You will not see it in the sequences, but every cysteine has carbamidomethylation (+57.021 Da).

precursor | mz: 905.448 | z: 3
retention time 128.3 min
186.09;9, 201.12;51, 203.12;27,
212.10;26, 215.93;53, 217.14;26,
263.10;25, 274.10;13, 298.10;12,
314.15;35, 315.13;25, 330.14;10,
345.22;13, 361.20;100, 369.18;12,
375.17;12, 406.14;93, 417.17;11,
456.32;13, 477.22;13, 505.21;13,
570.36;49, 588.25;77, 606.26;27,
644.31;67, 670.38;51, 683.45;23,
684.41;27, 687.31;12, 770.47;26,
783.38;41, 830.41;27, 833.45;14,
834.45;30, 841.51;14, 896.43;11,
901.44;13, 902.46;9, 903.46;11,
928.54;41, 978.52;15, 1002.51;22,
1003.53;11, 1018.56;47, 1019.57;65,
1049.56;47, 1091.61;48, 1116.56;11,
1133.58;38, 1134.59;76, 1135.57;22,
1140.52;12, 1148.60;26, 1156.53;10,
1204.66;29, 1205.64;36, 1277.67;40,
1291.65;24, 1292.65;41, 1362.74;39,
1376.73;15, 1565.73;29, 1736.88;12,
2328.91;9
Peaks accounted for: 456.32 -> y4 | 570.36 -> y6 +GG | 683.45 -> y7 +L | 770.47 -> y8 +S | 841.51 -> y9 +A | 928.54 -> y10 +S | 1091.61 -> y11 +Y | 1362.74 -> y14 +GTL | 406.14 -> b3 +[Gln->pyro-Glu]-QYM | 505.21 -> b4 +V | 606.26 -> b5 +T | 588.25 -> b5-H2O | 687.31 -> b6-H2O | 477.22 -> a4 | 212.10 -> internal GGP | 274.10 -> internal GTD
Peptide call: [Gln->pyro-Glu]-QYMVTVGTDPNYGTLYSASLGGPVIK
Probability: 90%
Modified residues: cyclisation to pyroglutamate on the N-terminus; Chemical formula: C123H188N28O39S; Calculated monoisotopic mass: 2713.3309 Da; Share of listed intensity explained: 28%; Protein match: Penicillin-binding protein PBP2X (pbp2x, A0AAX1K0V7); Residues: 515-540; Species: Streptococcus mutans

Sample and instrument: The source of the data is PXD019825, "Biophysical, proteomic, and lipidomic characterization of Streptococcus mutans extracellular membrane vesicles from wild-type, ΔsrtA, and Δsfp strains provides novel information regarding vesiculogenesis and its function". The origin of the sample is Streptococcus mutans serotype C. Experimental condition: material: cytoplasmic membrane; medium: Terleckyj defined medium; genotype: srtA deletion. Enzymatic digestion was performed using trypsin. Acquired on Q Exactive HF.